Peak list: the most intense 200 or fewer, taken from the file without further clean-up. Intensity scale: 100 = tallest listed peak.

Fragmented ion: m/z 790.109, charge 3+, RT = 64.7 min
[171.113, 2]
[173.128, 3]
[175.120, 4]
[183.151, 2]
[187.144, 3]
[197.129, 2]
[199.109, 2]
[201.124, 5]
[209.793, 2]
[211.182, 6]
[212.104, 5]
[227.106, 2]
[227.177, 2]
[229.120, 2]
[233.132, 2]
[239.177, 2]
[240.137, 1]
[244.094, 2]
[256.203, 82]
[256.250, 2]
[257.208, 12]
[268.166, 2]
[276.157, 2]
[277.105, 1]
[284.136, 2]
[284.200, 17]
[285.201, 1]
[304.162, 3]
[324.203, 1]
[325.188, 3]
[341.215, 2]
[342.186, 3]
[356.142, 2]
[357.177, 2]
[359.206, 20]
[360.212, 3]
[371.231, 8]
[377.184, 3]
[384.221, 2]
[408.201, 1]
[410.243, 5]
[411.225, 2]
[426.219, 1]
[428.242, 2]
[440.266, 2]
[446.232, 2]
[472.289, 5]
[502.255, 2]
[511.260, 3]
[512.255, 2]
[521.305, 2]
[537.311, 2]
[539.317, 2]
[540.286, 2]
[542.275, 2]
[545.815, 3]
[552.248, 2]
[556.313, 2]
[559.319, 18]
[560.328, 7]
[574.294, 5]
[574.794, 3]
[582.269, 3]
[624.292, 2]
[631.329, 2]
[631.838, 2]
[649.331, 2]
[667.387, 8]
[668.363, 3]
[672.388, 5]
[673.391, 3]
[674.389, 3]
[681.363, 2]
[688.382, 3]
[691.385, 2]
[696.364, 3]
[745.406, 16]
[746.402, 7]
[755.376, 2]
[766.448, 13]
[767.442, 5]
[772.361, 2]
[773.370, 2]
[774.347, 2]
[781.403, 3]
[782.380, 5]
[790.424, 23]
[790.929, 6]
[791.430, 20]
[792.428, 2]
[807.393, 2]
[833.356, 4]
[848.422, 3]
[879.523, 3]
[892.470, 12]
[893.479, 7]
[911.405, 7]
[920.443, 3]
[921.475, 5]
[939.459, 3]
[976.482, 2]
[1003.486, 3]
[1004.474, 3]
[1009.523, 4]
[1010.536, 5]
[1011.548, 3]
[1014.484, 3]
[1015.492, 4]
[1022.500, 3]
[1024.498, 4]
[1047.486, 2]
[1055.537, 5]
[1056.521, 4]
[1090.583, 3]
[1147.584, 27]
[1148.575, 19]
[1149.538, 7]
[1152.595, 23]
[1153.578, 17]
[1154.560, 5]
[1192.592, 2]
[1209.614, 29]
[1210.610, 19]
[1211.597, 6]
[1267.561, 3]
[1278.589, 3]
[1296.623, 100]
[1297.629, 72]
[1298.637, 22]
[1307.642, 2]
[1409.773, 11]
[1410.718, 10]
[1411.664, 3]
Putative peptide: (+57.02)-VPATLQVLQTLPEENYQVLR
Chance of being right: 40%
Observed mass: 2367.305 Da
Peak labels:
mz,ion
175.120,y1
325.188,b3
521.305,b5-H2O
539.317,b5
574.294,y9 2+
574.794,y9 2+ isotope
667.387,b6
681.363,y11 2+
766.448,b7
879.523,b8
921.475,y7
1147.584,y9

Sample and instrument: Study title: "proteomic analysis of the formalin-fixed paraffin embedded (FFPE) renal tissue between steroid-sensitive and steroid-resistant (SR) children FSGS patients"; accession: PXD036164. The sample material stems from Homo sapiens. Recorded for this sample: material: kidney biopsy, formalin-fixed paraffin-embedded; clinical group: focal segmental glomerulosclerosis (children). Digested with trypsin. Acquired on Q Exactive HF with HCD.